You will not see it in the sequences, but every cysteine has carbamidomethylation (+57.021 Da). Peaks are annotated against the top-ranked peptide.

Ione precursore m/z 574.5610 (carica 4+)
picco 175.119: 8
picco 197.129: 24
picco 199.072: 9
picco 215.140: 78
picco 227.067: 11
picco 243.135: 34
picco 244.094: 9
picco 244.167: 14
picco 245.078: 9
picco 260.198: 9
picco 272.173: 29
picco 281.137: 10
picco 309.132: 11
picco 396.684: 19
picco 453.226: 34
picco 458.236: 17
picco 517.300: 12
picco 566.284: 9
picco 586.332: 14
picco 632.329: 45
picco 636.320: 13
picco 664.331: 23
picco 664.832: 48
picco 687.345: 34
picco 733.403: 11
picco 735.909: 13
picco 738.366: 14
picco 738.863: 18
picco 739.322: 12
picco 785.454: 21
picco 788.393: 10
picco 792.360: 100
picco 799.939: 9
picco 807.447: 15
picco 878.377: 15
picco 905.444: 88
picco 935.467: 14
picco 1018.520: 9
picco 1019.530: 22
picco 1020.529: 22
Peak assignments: 785.454 (y7), 175.119 (y1)
Peptide matches:
#1 VQNVVEKPHNDHLPLLEASR (confidence 60%)
Neutral mass: 2294.215 Da
Probable co-eluting peptide: EILCDEQLK, 2+, precursor 574.29. Ions: 243.135 (b2), 260.198 (y2), 517.300 (y4), 632.329 (y5), 792.360 (y6), 905.444 (y7), 1018.520 (y8)

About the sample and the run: Organism: Arabidopsis thaliana. Conditions of this sample: material: whole seedlings; time: 11 days old. For digestion, trypsin was used. Precursors were fragmented using HCD; instrument: Orbitrap Fusion Lumos.